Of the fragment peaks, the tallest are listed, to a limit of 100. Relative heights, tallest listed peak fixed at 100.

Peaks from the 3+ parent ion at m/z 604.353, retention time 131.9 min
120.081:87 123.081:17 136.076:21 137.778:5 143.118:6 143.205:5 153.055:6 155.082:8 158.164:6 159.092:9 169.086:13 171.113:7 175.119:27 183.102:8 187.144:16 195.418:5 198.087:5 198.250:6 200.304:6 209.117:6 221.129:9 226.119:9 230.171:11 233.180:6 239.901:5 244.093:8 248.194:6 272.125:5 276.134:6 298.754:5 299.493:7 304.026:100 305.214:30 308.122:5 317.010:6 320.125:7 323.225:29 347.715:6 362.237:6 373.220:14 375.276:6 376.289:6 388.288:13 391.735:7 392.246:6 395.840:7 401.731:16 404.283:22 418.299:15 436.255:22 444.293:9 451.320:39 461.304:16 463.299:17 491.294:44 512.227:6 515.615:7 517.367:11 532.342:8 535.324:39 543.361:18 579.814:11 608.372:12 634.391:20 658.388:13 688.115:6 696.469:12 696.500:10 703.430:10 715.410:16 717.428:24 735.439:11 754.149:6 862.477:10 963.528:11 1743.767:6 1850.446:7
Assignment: (+304.21)-MVVTLTFGDVVAVR
Confidence: 0.99
Next best: none found
Molecular formula: C76[13C]7H140N18[15N]2O22S
Theoretical neutral mass: 1810.0347 Da
Share of listed intensity explained: 33%
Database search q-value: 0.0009
Measured neutral mass: 1810.037 Da
Fragment ions:
y1 +R	175.119
y4 +VAV	444.293
y5 +V	543.361
y6 +D	658.388
y7 +G	715.410
y8 +F	862.477
y9 +T	963.528
b1 +(+304.21)-M	436.255
b2 +V	535.324
b3 +V	634.391
b4 +T	735.439
b4-H2O	717.428
GDV internal	272.125
FGD internal	320.125
imm. F	120.081
cleaved tag	305.214

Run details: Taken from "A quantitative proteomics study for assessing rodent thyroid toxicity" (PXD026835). This one is from Rattus norvegicus. Experimental condition: strain: Wistar (RjHan:WI), male; material: liver; fraction: 1. Proteins were cut into peptides with trypsin. Data were collected with HCD fragmentation on Q Exactive HF.